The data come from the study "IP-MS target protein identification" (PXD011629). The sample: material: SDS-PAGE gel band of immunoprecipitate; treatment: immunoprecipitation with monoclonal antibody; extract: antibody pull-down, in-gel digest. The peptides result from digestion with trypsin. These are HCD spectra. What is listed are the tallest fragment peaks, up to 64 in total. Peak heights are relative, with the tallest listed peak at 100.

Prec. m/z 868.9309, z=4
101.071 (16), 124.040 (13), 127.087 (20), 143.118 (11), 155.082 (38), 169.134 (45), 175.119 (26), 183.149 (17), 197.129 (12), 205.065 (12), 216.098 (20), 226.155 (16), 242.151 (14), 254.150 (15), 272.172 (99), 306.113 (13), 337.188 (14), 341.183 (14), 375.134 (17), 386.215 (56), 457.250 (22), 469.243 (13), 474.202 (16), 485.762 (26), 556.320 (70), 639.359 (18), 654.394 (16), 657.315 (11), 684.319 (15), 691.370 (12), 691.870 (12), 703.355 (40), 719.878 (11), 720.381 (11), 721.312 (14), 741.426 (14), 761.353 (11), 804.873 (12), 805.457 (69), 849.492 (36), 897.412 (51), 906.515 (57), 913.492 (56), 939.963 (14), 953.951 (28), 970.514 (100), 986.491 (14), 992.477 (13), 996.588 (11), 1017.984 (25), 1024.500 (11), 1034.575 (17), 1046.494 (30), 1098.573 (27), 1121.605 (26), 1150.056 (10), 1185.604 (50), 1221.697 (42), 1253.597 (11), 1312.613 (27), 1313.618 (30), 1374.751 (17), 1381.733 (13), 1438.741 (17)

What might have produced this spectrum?
GM(ox)QGPPHPHGIQGGPGSQGIQGPVSQGPLM(ox)GLNPR
ID confidence: very strong

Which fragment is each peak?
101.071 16 imm Q
124.040 13 n/a
127.087 20 int(GP-CO)
143.118 11 n/a
155.082 38 int(GP)
169.134 45 int(PV-CO)
175.119 26 y1
183.149 17 n/a
197.129 12 int(PV)
205.065 12 b2
216.098 20 int(SQ)
226.155 16 n/a
242.151 14 int(IQ)
254.150 15 int(GPV)
272.172 99 y2
306.113 13 n/a
337.188 14 n/a
341.183 14 int(GPVS)
375.134 17 n/a
386.215 56 y3
457.250 22 y8++
469.243 13 int(PVSQG)
474.202 16 n/a
485.762 26 y9++
556.320 70 y5
639.359 18 y6-CH4SO
654.394 16 n/a
657.315 11 b7-CH4SO
684.319 15 b14++
691.370 12 y13++
691.870 12 y13++ iso1
703.355 40 y6
719.878 11 y14++
720.381 11 y14++ iso1
721.312 14 b7
741.426 14 n/a
761.353 11 b16++
804.873 12 b17++
805.457 69 n/a
849.492 36 y8-CH4SO
897.412 51 b19++
906.515 57 y9-CH4SO
913.492 56 y8
939.963 14 n/a
953.951 28 b20++
970.514 100 y9
986.491 14 n/a
992.477 13 n/a
996.588 11 n/a
1017.984 25 b21++
1024.500 11 n/a
1034.575 17 y10-CH4SO
1046.494 30 b22++
1098.573 27 y10
1121.605 26 y11-CH4SO
1150.056 10 n/a
1185.604 50 y11
1221.697 42 n/a
1253.597 11 b12
1312.613 27 n/a
1313.618 30 n/a
1374.751 17 y14-CH4SO
1381.733 13 y13
1438.741 17 y14

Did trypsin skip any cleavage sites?
It has none.

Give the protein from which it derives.
pre-mRNA 3' end processing protein WDR33 (WDR33, Q9C0J8, Homo sapiens), residues 748 to 782.

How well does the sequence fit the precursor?
Calculated m/z: 868.9295; error: +1.6 ppm.